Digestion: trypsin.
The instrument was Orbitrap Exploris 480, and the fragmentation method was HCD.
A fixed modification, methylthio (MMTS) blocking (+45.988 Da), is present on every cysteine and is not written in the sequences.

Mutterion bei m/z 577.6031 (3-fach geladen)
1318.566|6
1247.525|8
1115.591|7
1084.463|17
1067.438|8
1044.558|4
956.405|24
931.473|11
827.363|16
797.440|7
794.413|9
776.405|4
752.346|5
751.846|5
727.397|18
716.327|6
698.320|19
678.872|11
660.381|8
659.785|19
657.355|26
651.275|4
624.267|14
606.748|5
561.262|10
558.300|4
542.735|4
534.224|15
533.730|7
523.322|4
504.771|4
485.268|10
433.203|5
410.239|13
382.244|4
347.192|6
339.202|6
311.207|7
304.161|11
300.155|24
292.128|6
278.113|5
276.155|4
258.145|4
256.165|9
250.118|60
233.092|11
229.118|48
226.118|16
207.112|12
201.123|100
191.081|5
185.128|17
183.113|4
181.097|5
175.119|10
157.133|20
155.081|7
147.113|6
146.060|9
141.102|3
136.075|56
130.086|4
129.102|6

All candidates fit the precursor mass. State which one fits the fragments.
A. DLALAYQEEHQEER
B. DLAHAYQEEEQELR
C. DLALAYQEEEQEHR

Choose A, DLALAYQEEHQEER. Looking at matched b and y ions, we get 17 for A, 5 for B and 14 for C.

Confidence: 99%
Assigned peaks: 136.075 [imm Y], 157.133 [internal LA-28], 175.119 [y1], 185.128 [internal LA], 201.123 [a2], 229.118 [b2], 256.165 [internal ALA], 292.128 [internal YQ], 300.155 [b3], 304.161 [y2], 433.203 [y3], 533.730 [y8-18(2+)], 534.224 [y8-17(2+)], 542.735 [y8(2+)], 561.262 [y4], 624.267 [y9(2+)], 651.275 [y10-17(2+)], 659.785 [y10(2+)], 698.320 [y5], 716.327 [y11(2+)], 751.846 [y12(2+)], 752.346 [y12(2+) iso1], 827.363 [y6], 956.405 [y7], 1067.438 [y8-17], 1084.463 [y8], 1247.525 [y9], 1318.566 [y10]